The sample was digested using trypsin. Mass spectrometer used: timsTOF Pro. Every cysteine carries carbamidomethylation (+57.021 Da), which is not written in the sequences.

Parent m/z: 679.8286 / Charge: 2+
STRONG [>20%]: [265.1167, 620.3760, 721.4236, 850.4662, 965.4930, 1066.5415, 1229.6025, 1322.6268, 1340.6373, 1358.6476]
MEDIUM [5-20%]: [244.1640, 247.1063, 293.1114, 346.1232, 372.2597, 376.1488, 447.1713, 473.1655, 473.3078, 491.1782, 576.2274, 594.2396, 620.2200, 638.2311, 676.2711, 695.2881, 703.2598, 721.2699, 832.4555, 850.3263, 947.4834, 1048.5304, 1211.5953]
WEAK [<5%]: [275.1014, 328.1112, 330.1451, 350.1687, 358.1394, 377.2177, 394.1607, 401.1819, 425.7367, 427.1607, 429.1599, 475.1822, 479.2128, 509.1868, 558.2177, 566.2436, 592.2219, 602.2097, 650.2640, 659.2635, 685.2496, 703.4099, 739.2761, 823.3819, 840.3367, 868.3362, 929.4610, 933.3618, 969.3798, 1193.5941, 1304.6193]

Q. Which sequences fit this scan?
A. EYTDETFTKPK
Certainty: 0.99

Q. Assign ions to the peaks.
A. {"y2": 244.16, "a2": 265.12, "b2-H2O": 275.10, "b2": 293.11, "internal TDE-H2O": 328.11, "internal TDE": 346.12, "internal TFT": 350.17, "y3": 372.26, "b3-H2O": 376.15, "internal FTK": 377.22, "b3": 394.16, "y7++": 425.74, "internal TDET": 447.17, "y4": 473.31, "internal ETFT": 479.21, "b4-H2O": 491.18, "b4": 509.19, "b5-H2O": 620.22, "y5": 620.38, "b5": 638.23, "y6-H2O": 703.41, "b6-H2O": 721.27, "y6": 721.42, "b6": 739.28, "y7-H2O": 832.46, "y7": 850.47, "b7-H2O": 868.34, "y8-H2O": 947.48, "y8": 965.49, "b8-H2O": 969.38, "y9-H2O": 1048.53, "y9": 1066.54, "y10-H2O": 1211.60, "y10": 1229.60, "precursor": 1358.65}

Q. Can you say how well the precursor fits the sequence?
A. The mass error is +1.8 ppm, as the calculated m/z is 679.8274.

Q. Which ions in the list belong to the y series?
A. y2, y3, y4, y5, y6, y7, y8, y9 and y10.

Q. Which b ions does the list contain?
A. b2, b3, b4, b5 and b6.

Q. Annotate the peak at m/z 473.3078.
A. That's y4 at m/z 473.3078, in other words the last 4 residues (TKPK), charge 1+.